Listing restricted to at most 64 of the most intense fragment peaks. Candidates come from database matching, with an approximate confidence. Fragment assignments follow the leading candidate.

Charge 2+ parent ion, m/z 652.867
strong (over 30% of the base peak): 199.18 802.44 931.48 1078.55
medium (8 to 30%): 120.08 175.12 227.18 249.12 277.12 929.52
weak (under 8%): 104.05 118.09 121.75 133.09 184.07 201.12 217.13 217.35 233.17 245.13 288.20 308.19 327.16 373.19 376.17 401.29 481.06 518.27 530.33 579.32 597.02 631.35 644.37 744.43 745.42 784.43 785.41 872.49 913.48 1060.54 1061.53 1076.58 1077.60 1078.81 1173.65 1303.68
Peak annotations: 175.12 [y1]; 288.20 [y2]; 401.29 [y3]; 530.33 [y4]; 644.37 [y5]; 745.42 [y6]; 802.44 [y7]; 931.48 [y8]; 1078.55 [y9]; 227.18 [b2]; 784.43 [y7-H2O]; 785.41 [y7-NH3]; 913.48 [y8-H2O]; 1060.54 [y9-H2O]; 1061.53 [y9-NH3]; 199.18 [a2]; 249.12 [internal FE-CO]; 277.12 [internal FE]; 120.08 [imm(F)]
Best candidate: LIFEGTNEILR (confident)
PTMs: none | Explained intensity: 81% | Taxon: Homo sapiens | Neutral mass: 1303.719 Da | Residues whose order the peaks leave open: none

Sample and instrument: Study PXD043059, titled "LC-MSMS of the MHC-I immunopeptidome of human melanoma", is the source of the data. The origin of the sample is Homo sapiens. Recorded for this sample: extract: MHC class I immunoprecipitated peptides. The peptides were analyzed without enzymatic digestion. Acquired on orbitrap.